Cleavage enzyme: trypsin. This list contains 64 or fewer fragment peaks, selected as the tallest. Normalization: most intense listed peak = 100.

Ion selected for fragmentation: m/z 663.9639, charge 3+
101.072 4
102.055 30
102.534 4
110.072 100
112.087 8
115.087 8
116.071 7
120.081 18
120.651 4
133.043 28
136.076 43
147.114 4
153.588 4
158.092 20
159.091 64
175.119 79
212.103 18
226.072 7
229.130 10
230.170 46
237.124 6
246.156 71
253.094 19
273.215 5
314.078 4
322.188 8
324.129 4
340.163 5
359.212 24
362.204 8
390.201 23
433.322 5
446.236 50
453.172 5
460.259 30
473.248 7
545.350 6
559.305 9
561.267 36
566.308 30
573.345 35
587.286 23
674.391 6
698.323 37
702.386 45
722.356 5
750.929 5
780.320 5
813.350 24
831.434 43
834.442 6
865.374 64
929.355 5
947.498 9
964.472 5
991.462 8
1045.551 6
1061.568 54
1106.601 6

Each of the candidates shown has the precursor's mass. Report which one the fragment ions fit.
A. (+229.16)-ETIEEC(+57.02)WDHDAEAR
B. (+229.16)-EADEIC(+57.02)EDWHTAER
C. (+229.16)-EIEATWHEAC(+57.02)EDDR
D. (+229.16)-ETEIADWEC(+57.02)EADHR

Which one? A, (+229.16)-ETIEEC(+57.02)WDHDAEAR.

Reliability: secure
Peaks accounted for: 175.119 [y1 +R]; 246.156 [y2 +A]; 446.236 [y4 +AE]; 561.267 [y5 +D]; 698.323 [y6 +H]; 813.350 [y7 +D]; 359.212 [b1 +(+229.16)-E]; 460.259 [b2 +T]; 573.345 [b3 +I]; 702.386 [b4 +E]; 831.434 [b5 +E]; 991.462 [b6 +C(+57.02)]; 158.092 [y1-NH3]; 229.130 [y2-NH3]; 545.350 [a3]; 674.391 [a4]; 253.094 [internal DH]; 324.129 [internal HDA]; 453.172 [internal HDAE]; 102.055 [immonium E]; 110.072 [immonium H]; 112.087 [immonium R-NH3]; 133.043 [immonium C(cam)]; 159.091 [immonium W]; 230.170 [cleaved tag]